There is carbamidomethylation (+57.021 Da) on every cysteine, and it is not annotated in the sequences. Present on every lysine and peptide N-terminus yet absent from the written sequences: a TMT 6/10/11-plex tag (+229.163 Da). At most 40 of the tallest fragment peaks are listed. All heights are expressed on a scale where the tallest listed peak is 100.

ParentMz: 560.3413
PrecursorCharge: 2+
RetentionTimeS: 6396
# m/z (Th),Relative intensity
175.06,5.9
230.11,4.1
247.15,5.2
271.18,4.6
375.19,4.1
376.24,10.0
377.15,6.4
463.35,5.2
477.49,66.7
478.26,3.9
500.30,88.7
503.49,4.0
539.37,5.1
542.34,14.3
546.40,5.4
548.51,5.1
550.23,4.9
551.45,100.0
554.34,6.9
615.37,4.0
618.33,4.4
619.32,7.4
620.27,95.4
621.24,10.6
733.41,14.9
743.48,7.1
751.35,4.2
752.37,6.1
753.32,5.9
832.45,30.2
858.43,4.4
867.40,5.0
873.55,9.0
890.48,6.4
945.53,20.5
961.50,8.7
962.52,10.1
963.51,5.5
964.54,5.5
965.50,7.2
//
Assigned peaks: y1 = 175.06 | y4 = 500.30 | y5 = 615.37 | y6 = 743.48 | b3 = 620.27 | b4 = 733.41 | b5 = 832.45 | b6 = 945.53 | y2-NH3 = 271.18 | precursor-H2O²⁺ = 551.45 | b3 13C = 621.24
Call: FQDLVLR
Est. probability: 99%
Mods: only the fixed ones; Elemental formula: C49[13C]4H87N12[15N]O13; Precursor error: +2.6 ppm; Matched intensity: 61%; Bonds covered: 6 of 6; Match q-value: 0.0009; Protein match: Dual specificity tyrosine-phosphorylation-regulated kinase 1B (DYRK1B, Q9Y463); Neutral mass: 1118.668 Da

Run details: The sample is from Homo sapiens. The sample: run type: fraction series; strain: Jurkat; material: cells; health: T-cell acute lymphoblastic leukemia cell line; time: 4 hours; tmt channels: vehicle (DMSO) x3, ALV1 1 µM, ALV2 1 µM; fraction: 4. Digestion enzyme: trypsin. Note that the data were acquired on Orbitrap Fusion Lumos with CID fragmentation. Fragment tolerance: 0.5 m/z.